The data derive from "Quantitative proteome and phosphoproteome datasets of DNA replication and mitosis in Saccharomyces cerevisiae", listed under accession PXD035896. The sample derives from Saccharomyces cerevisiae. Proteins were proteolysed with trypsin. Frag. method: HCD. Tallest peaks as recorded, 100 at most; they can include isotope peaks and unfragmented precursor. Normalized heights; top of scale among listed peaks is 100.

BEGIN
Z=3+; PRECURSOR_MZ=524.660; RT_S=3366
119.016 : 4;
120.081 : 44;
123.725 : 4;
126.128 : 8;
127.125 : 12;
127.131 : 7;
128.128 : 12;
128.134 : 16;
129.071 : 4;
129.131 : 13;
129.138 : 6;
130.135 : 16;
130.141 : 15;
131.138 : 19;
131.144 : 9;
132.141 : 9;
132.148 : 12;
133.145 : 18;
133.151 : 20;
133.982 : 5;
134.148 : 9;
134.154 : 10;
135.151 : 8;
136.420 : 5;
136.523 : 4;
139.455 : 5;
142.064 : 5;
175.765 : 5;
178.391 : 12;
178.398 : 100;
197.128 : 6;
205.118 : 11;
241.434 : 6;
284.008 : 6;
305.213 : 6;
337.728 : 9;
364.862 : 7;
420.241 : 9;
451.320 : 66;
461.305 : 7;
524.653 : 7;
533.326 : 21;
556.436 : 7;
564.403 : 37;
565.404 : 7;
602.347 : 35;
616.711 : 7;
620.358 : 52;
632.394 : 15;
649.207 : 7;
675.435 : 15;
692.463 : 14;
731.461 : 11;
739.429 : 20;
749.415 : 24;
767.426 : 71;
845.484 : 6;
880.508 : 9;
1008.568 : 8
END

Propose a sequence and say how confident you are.
[TMTpro]-DLSFIQLK[TMTpro] - almost certain

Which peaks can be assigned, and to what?
767.426 b4, 451.320 y1, 620.358 b3, 120.081 F immonium, 564.403 y2, 602.347 b3-H2O, 749.415 b4-H2O, 533.326 b2, 739.429 a4, 133.151 tag reporter, 131.138 tag reporter, 133.145 tag reporter, 128.134 tag reporter, 130.135 tag reporter, 675.435 y3-NH3, 130.141 tag reporter, 692.463 y3, 129.131 tag reporter, 128.128 tag reporter, 132.148 tag reporter, 127.125 tag reporter, 134.154 tag reporter, 420.241 b1, 132.141 tag reporter, 880.508 b5, 131.144 tag reporter, 134.148 tag reporter, 1008.568 b6, 126.128 tag reporter, 135.151 tag reporter, 565.404 y2 iso1, 127.131 tag reporter, 305.213 intact tag, 129.138 tag reporter

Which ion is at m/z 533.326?
The peak at m/z 533.326 is assigned to b2, which represents the first 2 residues (DL), charge 1+.